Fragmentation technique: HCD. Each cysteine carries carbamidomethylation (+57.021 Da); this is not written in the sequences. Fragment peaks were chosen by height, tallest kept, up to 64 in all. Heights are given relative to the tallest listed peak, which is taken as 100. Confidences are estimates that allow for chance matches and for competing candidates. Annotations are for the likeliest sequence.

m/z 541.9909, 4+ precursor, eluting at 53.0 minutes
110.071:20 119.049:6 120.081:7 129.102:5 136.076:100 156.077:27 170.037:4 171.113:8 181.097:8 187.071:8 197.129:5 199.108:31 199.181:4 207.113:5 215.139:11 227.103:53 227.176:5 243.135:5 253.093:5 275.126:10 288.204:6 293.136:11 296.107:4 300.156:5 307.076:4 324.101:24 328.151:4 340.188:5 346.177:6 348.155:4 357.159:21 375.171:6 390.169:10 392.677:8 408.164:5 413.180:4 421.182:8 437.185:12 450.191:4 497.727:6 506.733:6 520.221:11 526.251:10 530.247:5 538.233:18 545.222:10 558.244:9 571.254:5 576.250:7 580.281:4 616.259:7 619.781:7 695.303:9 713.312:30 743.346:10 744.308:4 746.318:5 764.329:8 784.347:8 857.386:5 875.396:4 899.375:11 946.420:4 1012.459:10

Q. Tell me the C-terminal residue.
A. Histidine (H).

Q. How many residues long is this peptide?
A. It has 18 residues.

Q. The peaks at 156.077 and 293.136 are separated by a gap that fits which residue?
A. Here the gap is 137.059, a match for histidine (H) with its residue mass of 137.059.

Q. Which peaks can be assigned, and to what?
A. 156.077: y1 +H, 293.136: y2 +H, 408.164: y3 +N(+0.98), 545.222: y4 +H, 616.259: y5 +A, 713.312: y6 +P, 357.159: y6^2, 899.375: y8 +GE, 450.191: y8^2, 1012.459: y9 +L, 506.733: y9^2, 571.254: y10^2 +E, 619.781: y11^2 +P, 324.101: b2 +YC, 437.185: b3 +L, 538.233: b4 +T, 764.329: b6 +PE, 275.126: y2-18, 497.727: y9-18^2, 520.221: b4-18, 746.318: b6-18, 296.107: a2, 171.113: int(LG), 181.097: int(TP-18), 187.071: int(GE), 197.129: int(LT-18), 199.108: int(TP), 215.139: int(LT), 227.103: int(PE), 243.135: int(EL), 253.093: int(HN(+0.98)), 300.156: int(ELG), 328.151: int(TPE), 340.188: int(PEL), 375.171: int(CLT), 390.169: int(PEY), 421.182: int(PAHN(+0.98)), 526.251: int(PELGE), 558.244: int(PAHN(+0.98)H), 110.071: Imm-H, 136.076: Imm-Y

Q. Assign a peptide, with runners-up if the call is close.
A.
  YCLTPEYPELGEPAHN(+0.98)HH, very high, 99%

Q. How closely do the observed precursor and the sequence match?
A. The mass error is +1.1 ppm, as the calculated m/z is 541.9903.

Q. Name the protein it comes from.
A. Calponin-1 (CNN1, P51911), residues 272 to 289.

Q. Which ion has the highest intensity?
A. The ion Imm-Y gives the peak at m/z 136.076; it corresponds to the immonium ion of tyrosine.

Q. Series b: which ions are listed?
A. b2, b3, b4 and b6.